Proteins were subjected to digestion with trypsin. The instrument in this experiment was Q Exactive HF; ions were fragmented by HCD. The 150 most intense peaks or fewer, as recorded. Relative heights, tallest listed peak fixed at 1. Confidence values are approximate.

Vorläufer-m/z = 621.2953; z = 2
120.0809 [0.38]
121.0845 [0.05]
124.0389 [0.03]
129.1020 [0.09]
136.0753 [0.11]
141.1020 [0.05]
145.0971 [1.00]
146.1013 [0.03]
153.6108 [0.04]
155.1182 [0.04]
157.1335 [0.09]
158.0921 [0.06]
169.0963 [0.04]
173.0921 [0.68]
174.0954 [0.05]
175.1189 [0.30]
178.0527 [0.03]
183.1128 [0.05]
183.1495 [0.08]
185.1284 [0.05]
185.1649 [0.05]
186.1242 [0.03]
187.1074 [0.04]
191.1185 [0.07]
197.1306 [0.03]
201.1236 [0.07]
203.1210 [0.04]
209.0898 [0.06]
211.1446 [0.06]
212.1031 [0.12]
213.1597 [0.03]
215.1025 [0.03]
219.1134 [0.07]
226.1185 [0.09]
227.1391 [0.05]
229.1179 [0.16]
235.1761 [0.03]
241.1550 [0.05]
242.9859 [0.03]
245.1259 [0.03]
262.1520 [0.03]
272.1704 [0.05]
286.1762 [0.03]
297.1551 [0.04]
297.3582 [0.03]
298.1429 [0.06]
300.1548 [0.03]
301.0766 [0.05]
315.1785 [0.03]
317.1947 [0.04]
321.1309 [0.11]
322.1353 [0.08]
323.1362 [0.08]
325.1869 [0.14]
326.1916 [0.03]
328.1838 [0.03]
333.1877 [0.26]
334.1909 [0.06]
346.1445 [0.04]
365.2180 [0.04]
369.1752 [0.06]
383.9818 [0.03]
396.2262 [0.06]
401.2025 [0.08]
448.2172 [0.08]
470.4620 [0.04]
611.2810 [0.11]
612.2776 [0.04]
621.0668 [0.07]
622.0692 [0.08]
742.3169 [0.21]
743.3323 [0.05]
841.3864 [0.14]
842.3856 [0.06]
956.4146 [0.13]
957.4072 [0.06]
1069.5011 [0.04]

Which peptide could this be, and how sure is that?
TAIDVMYDASR 99%

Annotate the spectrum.
imm Y = 136.0753 | a2 = 145.0971 | a2 isotope = 146.1013 | internal AI-CO = 157.1335 | y1-NH3 = 158.0921 | b2 = 173.0921 | b2 isotope = 174.0954 | y1 = 175.1189 | internal AI = 185.1284 | internal DV-CO = 187.1074 | internal ID-CO = 201.1236 | internal DV = 215.1025 | internal ID = 229.1179 | y2-NH3 = 245.1259 | y2 = 262.1520 | b3 = 286.1762 | internal AID = 300.1548 | y3-H2O = 315.1785 | y3 = 333.1877 | y3 isotope = 334.1909 | internal DVM = 346.1445 | b4 = 401.2025 | y4 = 448.2172 | y5 = 611.2810 | y6 = 742.3169 | y7 = 841.3864 | y7 isotope = 842.3856 | y8 = 956.4146 | y9 = 1069.5011